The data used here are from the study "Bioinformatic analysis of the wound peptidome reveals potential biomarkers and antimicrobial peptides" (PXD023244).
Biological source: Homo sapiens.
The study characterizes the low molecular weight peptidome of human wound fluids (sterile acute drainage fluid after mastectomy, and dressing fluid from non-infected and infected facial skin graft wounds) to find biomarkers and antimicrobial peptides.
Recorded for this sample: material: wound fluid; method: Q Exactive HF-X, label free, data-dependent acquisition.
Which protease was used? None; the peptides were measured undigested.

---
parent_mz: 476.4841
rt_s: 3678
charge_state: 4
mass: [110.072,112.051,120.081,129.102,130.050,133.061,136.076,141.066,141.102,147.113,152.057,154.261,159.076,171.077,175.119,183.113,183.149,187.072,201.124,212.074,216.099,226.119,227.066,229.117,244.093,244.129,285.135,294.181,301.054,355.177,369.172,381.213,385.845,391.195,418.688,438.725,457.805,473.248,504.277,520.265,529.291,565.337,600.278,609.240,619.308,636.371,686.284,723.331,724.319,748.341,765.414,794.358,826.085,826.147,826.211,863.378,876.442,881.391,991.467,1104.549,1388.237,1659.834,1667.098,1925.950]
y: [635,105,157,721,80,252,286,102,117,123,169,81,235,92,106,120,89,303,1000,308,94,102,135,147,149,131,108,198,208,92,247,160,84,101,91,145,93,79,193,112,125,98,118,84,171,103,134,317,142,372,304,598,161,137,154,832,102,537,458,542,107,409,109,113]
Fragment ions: 216.099 [a2] | 227.066 [b2-NH3] | 244.093 [b2] | 244.129 [y4-NH3++] | 391.195 [y3] | 438.725 [y7++] | 504.277 [y4] | 619.308 [y5] | 686.284 [b6] | 748.341 [y6] | 876.442 [y7] | 991.467 [y8] | 1104.549 [y9] | 1659.834 [y14]
Candidate sequences:
1. DQNRDGIIDKEDLRDT	very strong, 99%
Calculated mass: 1901.9079 Da; Share of listed intensity explained: 22%; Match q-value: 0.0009; Protein: Myosin regulatory light chain 11 (MYL11, Q96A32); Taxon: Homo sapiens; Order taken from the database: D1-Q2, N3-G6, R14-T16